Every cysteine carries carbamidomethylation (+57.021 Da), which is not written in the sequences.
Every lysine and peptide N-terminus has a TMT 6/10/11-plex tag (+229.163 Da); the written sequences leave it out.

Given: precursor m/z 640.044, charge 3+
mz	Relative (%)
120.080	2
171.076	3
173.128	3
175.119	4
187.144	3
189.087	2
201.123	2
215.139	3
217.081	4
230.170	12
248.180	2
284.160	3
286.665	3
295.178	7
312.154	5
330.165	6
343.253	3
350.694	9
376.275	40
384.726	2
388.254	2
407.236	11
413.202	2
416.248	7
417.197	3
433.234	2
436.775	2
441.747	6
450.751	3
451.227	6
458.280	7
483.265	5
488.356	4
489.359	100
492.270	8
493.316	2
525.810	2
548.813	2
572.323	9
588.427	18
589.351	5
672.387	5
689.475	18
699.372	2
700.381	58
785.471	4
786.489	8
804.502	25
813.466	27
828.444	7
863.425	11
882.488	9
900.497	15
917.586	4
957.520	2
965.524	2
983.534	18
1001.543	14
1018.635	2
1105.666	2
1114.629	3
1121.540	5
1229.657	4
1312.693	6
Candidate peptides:
- LDNQLSTLDTVIK (confident)
Modifications: only the fixed ones
Chemical formula: C79[13C]8H150N18[15N]2O27
Explained intensity: 77%
Precursor neutral mass: 1917.110 Da
Order not fixed by the main ion series: none
Annotated peaks: y1 at 376.275 | y2 at 489.359 | y3 at 588.427 | y4 at 689.475 | y5 at 804.502 | y6 at 917.586 | y7 at 1018.635 | y8 at 1105.666 | b1 at 343.253 | b2 at 458.280 | b3 at 572.323 | b4 at 700.381 | b5 at 813.466 | b6 at 900.497 | b7 at 1001.543 | b8 at 1114.629 | b9 at 1229.657 | y5-H2O at 786.489 | b6-H2O at 882.488 | b7-H2O at 983.534 | b10-H2O at 1312.693 | a4 at 672.387 | a5 at 785.471 | internal-ST-H2O at 171.076 | internal-LS-CO at 173.128 | internal-TL-CO at 187.144 | internal-ST at 189.087 | internal-LS at 201.123 | internal-TL at 215.139 | internal-DT at 217.081 | internal-TLD-H2O at 312.154 | internal-TLD at 330.165 | internal-STLD at 417.197 | intact tag at 230.170

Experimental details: Derived from Thermochaetoides thermophila. Sample details: strain: CGMCC 3.17990; material: mycelium; medium: CCM medium; time: 3 days growth; temperature: 30, 50 and 55 °C mixed in one TMT set; fraction: 5. The enzyme used for digestion was trypsin. The instrument was Q Exactive Plus, and the fragmentation method was HCD.